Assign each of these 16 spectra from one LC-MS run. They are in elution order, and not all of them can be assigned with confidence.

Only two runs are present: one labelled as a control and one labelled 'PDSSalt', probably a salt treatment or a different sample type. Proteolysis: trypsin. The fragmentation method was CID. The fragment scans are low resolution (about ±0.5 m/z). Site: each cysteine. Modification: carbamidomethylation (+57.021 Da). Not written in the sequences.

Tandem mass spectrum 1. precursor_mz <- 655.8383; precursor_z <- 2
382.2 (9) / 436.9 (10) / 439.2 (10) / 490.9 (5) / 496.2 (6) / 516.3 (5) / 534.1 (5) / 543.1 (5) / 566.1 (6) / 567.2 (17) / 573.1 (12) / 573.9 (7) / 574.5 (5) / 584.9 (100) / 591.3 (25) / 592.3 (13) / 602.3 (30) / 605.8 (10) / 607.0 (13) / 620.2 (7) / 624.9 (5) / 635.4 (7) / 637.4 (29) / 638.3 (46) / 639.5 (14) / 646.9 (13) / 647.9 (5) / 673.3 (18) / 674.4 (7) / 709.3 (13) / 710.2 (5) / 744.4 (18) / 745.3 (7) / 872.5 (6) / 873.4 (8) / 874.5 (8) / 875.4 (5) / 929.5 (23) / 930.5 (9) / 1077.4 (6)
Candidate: AAPAAGGAAAPAAESK
Confidence in the match: 99%
PTMs: none
Chemical formula: C55H91N17O20
Bond coverage: 8 of 15
Measured neutral mass: 1309.662 Da
Peak assignments:
602.3: y6
673.3: y7
744.4: y8
872.5: y10
436.9: y10++
929.5: y11
584.9: y14++
382.2: b5
439.2: b6
496.2: b7
567.2: b8
638.3: b9
709.3: b10
1077.4: b14
646.9: precursor-H2O++
639.5: b9 isotope
674.4: y7 isotope
710.2: b10 isotope
745.3: y8 isotope

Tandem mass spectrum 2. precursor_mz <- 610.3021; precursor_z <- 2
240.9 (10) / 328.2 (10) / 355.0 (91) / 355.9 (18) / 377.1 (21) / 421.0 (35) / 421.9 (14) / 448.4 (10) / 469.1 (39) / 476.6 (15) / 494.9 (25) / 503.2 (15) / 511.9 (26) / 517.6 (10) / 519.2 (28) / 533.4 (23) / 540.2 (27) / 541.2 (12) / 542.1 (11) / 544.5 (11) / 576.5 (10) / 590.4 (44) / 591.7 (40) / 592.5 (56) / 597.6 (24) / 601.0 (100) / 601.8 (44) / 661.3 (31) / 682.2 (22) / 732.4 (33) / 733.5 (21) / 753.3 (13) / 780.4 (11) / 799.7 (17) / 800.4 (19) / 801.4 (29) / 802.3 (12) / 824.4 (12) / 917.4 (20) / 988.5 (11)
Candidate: ETAGQAAAAATEK via the M+1 peak
Confidence in the match: 99%
PTMs: none
Chemical formula: C49H83N15O21
Bond coverage: 7 of 12
Measured neutral mass: 1218.590 Da (M+1 peak)
Peak assignments:
377.1: y3
519.2: y5
590.4: y6
661.3: y7
732.4: y8
917.4: y10
988.5: y11
494.9: y11++
469.1: b5-H2O
540.2: b6-H2O
682.2: b8-H2O
753.3: b9-H2O
824.4: b10-H2O
601.0: precursor-H2O++

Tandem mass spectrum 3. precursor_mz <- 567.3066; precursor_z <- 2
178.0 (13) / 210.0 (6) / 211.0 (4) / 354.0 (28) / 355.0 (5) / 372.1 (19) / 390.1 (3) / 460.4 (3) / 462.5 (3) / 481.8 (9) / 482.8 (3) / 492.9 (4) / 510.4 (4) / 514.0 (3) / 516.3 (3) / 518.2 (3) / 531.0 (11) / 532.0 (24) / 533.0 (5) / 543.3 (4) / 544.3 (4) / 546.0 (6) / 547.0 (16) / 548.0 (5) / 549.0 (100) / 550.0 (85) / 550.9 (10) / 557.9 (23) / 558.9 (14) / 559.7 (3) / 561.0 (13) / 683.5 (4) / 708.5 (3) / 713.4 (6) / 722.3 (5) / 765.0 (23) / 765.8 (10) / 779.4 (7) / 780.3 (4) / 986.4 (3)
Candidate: AVMESGAAVAVK via the M+1 peak
Confidence in the match: 60%
Measured neutral mass: 1132.599 Da (M+1 peak)
Peak assignments:
481.8: y10++
518.2: b5
986.4: b11
557.9: precursor-H2O++

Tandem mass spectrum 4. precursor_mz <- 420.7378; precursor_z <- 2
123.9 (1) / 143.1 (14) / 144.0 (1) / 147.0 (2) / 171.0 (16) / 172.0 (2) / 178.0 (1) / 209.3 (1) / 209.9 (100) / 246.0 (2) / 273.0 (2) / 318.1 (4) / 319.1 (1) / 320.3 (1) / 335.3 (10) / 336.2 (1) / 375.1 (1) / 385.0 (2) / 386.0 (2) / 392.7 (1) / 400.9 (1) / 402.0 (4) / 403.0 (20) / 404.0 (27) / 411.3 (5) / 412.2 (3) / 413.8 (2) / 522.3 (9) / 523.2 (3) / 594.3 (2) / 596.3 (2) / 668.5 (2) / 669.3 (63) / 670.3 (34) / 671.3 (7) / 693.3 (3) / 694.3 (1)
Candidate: GIFFEVK via the M+1 peak
Confidence in the match: 99%
PTMs: none
Chemical formula: C42H62N8O10
Bond coverage: 3 of 6
Measured neutral mass: 839.461 Da (M+1 peak)
Peak assignments:
522.3: y4
669.3: y5
335.3: y5++
171.0: b2
318.1: b3
693.3: b6
143.1: a2
411.3: precursor-H2O++
523.2: y4 isotope
670.3: y5 isotope
694.3: b6 isotope

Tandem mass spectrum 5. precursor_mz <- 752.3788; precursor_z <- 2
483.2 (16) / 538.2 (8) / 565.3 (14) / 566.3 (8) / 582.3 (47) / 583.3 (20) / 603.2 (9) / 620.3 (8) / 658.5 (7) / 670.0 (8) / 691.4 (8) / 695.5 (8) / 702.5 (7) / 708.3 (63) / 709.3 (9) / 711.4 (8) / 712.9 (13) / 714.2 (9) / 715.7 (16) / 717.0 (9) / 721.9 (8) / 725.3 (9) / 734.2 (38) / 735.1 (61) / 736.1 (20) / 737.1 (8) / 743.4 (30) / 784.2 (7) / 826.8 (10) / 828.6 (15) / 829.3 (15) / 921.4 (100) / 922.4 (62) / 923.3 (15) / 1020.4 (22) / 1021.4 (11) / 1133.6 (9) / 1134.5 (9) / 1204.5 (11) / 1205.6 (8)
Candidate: AQVALVPGDAFGDDK via the M+1 peak
Confidence in the match: 90%
PTMs: none
Chemical formula: C66H103N17O23
Bond coverage: 4 of 14
Measured neutral mass: 1502.743 Da (M+1 peak)
Peak assignments:
921.4: y9
1020.4: y10
1133.6: y11
1204.5: y12
603.2: y12++
483.2: b5
582.3: b6
565.3: b6-NH3
583.3: b6 isotope
1021.4: y10 isotope
1205.6: y12 isotope

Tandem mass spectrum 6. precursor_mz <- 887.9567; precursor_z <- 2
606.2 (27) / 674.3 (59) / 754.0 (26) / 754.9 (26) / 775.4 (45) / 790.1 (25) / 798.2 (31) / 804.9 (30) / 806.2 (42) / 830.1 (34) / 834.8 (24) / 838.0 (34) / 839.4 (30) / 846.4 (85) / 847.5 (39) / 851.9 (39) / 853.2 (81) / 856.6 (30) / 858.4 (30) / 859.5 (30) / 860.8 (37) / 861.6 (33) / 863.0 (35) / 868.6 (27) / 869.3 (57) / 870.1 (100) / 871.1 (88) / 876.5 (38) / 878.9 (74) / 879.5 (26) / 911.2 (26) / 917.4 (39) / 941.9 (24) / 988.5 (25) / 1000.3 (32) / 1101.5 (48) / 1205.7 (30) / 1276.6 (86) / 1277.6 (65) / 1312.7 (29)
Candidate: SAAVETVEAAATGELLDK
Confidence in the match: 85%
PTMs: none
Chemical formula: C75H127N19O30
Bond coverage: 5 of 17
Measured neutral mass: 1773.899 Da
Peak assignments:
674.3: y6
775.4: y7
846.4: y8
917.4: y9
988.5: y10
858.4: b9
1000.3: b11
1101.5: b12
878.9: precursor-H2O++
847.5: y8 isotope

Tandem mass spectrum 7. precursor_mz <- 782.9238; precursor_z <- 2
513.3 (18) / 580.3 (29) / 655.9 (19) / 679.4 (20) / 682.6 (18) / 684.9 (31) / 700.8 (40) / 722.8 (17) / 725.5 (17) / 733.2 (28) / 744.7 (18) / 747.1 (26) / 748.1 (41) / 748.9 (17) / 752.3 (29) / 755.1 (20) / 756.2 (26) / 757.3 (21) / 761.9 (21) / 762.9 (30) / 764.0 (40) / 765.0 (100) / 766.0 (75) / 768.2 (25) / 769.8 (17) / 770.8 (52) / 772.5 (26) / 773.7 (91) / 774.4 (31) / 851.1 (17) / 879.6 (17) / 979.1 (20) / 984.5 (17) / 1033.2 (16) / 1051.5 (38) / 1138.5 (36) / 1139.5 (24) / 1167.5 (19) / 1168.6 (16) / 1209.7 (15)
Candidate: GLLAASDGSLVEIYR via the M+1 peak
Confidence in the match: 99%
PTMs: none
Chemical formula: C69H114N18O23
Bond coverage: 5 of 14
Measured neutral mass: 1563.833 Da (M+1 peak)
Peak assignments:
580.3: y4
679.4: y5
1051.5: y9
1138.5: y10
1209.7: y11
513.3: b6
984.5: b11
773.7: precursor-H2O++
1139.5: y10 isotope

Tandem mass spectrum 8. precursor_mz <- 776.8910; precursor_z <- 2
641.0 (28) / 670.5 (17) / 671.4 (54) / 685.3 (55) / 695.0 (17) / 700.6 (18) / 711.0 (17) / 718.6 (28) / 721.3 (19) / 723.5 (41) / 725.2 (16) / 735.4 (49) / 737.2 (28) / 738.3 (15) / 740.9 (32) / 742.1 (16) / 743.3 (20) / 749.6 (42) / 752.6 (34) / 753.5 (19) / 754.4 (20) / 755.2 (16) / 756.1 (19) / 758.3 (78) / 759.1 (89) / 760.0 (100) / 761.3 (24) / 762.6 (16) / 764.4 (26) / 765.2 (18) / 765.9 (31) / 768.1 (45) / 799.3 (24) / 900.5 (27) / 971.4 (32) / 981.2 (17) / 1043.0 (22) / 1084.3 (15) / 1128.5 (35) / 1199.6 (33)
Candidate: unassigned
Measured neutral mass: 1551.767 Da

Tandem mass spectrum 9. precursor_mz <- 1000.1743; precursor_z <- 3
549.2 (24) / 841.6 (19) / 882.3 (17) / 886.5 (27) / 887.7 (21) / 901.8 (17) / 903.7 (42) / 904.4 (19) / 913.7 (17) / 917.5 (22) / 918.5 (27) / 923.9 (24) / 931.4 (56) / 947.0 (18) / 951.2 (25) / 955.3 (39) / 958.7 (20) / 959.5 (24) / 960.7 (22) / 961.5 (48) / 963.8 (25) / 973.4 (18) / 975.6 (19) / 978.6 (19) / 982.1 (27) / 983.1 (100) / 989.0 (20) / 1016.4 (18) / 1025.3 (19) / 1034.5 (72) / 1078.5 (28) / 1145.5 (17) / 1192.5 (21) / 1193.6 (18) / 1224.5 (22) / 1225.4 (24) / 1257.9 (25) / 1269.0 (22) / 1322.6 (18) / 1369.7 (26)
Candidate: ILHASDPLQSMQEINQNFPSVVSSLSR via the M+1 peak
Confidence in the match: 75%
Alternatives: ILHASDPLQSMQEIN[Deamidated]QNFPSVVSSLSR (confidence 5%)
Either deamidation, or the instrument picked a heavier isotope.
Measured neutral mass: 2997.501 Da (M+1 peak)
Peak assignments for the first candidate:
549.2: y5
931.4: y9
1078.5: y10
1192.5: y11
975.6: b9
903.7: b16++
1225.4: b22++
1269.0: b23++
959.5: y17-H2O++

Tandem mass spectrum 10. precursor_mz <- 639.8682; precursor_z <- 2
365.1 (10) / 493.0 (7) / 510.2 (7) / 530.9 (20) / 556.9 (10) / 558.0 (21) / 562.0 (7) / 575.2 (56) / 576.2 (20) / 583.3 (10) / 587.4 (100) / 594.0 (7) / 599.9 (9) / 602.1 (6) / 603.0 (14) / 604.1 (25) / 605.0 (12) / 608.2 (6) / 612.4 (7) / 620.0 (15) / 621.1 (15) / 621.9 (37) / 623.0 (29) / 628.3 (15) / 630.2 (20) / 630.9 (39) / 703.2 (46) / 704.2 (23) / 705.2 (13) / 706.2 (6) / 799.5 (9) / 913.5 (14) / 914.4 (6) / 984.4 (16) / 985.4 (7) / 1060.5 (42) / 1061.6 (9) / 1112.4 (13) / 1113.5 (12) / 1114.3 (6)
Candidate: ILLGSVTNYVLS
Confidence in the match: 50%
Measured neutral mass: 1277.722 Da
Peak assignments:
583.3: b6
1060.5: b10
630.9: precursor-H2O++
1061.6: b10 isotope

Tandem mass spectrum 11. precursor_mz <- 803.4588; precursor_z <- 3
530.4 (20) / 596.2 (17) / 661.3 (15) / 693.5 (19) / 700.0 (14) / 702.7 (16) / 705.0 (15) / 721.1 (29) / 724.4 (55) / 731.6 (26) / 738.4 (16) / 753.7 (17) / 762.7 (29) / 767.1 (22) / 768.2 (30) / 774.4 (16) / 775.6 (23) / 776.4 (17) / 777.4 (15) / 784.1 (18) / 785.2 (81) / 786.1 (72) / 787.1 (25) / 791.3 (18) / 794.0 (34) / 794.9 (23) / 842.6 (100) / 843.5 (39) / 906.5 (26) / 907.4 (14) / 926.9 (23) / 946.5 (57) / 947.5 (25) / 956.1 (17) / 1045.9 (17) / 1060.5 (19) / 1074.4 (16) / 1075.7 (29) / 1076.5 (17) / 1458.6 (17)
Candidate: GQLVVVGAPSTPLELPAYAIIGGGK via the M+1 peak
Confidence in the match: 90%
PTMs: none
Chemical formula: C111H183N27O32
Bond coverage: 9 of 24
Measured neutral mass: 2407.355 Da (M+1 peak)
Peak assignments:
946.5: y10
530.4: y11++
700.0: y14++
794.0: y16++
842.6: y17++
906.5: y19++
956.1: y20++
596.2: b6
724.4: b8
731.6: b15++
1045.9: b21++
1074.4: b22++
785.2: y16-H2O++
947.5: y10 isotope

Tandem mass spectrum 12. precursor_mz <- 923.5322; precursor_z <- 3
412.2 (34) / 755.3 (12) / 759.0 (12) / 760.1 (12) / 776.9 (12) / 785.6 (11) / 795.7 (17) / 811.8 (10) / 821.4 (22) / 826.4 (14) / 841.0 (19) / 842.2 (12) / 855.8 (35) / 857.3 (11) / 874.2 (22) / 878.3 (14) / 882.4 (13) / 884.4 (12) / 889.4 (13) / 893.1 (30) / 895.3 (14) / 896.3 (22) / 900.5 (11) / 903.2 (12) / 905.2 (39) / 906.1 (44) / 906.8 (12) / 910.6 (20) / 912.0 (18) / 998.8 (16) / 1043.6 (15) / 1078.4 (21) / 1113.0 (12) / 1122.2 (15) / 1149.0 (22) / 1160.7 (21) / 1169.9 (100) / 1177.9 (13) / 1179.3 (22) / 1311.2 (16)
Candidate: unknown
Measured neutral mass: 2767.575 Da

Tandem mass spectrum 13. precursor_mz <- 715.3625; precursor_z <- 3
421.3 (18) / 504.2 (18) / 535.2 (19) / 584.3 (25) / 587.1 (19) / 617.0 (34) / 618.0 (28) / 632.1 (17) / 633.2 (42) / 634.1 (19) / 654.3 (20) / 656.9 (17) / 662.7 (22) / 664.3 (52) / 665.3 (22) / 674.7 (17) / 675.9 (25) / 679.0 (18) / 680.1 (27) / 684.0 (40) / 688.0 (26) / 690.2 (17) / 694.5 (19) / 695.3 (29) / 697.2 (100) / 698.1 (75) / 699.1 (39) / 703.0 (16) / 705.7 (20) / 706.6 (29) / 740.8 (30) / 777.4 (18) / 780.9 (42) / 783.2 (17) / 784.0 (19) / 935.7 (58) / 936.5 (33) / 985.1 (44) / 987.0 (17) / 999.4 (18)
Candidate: VAVEGQPESIVQEIENM[Oxidation]VR via the M+1 peak
Confidence in the match: 90%
PTMs: oxidation on M17
Chemical formula: C90H151N25O33S
Bond coverage: 8 of 18
Measured neutral mass: 2143.066 Da (M+1 peak)
Peak assignments:
421.3: y3
535.2: y4
664.3: y5
777.4: y6
780.9: y13++
987.0: y17++
584.3: b6
684.0: b13++
740.8: b14++
935.7: b17++
985.1: b18++
665.3: y5 isotope

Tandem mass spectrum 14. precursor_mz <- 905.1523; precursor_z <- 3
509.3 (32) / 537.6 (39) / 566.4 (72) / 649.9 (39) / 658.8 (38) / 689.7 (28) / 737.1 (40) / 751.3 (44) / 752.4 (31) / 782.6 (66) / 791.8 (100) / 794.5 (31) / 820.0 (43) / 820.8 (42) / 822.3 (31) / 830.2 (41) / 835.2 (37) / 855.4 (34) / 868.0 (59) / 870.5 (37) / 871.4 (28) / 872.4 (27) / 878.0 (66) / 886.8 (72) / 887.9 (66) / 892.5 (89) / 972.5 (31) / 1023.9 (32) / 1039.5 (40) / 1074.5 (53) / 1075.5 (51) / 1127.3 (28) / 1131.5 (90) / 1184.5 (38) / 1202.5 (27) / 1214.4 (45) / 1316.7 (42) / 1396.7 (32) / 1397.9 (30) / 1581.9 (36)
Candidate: TAIGVLGDLADTLGVNAGPLINQSTSSK via the M+1 peak
Confidence in the match: 90%
PTMs: none
Chemical formula: C116H198N32O42
Bond coverage: 8 of 27
Measured neutral mass: 2712.435 Da (M+1 peak)
Peak assignments:
509.3: y5
751.3: y7
1074.5: y10
1131.5: y11
566.4: y11++
1202.5: y12
1316.7: y13
737.1: y15++
1214.4: y25++
1396.7: b15
1581.9: b17
791.8: b17++
820.0: b18++
689.7: b15-H2O++
1127.3: y23-H2O++ or b12

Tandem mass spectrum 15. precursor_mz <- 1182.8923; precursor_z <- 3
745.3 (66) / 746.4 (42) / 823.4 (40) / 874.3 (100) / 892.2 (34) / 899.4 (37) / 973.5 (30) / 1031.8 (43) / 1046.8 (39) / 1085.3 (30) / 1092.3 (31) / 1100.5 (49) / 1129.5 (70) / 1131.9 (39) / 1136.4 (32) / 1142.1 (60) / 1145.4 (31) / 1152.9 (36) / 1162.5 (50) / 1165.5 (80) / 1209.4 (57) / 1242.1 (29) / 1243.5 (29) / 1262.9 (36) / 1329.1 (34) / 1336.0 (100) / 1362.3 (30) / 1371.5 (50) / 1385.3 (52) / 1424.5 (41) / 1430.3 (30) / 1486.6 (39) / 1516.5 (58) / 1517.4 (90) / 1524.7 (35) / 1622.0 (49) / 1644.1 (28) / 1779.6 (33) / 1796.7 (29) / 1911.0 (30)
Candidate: DLDAVGENGEEIENPLTLLN[Deamidated]DASYVEPLGNCGK
Confidence in the match: 65%
Alternatives: DLDAVGENGEEIENPLTLLNDASYVEPLGNCGK via the M+1 peak (confidence 15%); DLDAVGENGEEIEN[Deamidated]PLTLLNDASYVEPLGNCGK (confidence 5%)
Either deamidation, or the instrument picked a heavier isotope.
Measured neutral mass: 3545.655 Da
Peak assignments for the first candidate:
745.3: y7
874.3: y8
973.5: y9
1136.4: y10
1524.7: y14
1031.8: y19++
1152.9: y21++
1209.4: y22++
1424.5: y26++
1517.4: y28++
1129.5: b11
1371.5: b13
1796.7: b17
899.4: b17++
1162.5: b22++

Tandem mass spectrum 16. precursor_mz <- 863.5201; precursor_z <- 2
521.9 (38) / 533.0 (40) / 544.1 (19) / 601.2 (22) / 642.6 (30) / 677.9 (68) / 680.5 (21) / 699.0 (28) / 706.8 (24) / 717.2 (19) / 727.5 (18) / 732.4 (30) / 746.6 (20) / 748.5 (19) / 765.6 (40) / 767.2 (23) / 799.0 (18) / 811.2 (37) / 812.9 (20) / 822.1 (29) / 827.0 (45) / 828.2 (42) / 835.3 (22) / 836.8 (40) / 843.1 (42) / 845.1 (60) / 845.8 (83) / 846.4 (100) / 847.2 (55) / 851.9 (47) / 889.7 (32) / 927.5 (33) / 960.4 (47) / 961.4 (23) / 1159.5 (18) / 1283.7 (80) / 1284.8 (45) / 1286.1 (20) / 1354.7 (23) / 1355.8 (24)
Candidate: SALVAPLLDLPLSFLR via the M+1 peak
Confidence in the match: 90%
PTMs: none
Chemical formula: C82H137N19O21
Bond coverage: 5 of 15
Measured neutral mass: 1725.026 Da (M+1 peak)
Peak assignments:
732.4: y6
960.4: y8
1283.7: y11
642.6: y11++
1354.7: y12
677.9: y12++
727.5: y13++
765.6: b8
961.4: y8 isotope
1284.8: y11 isotope
1355.8: y12 isotope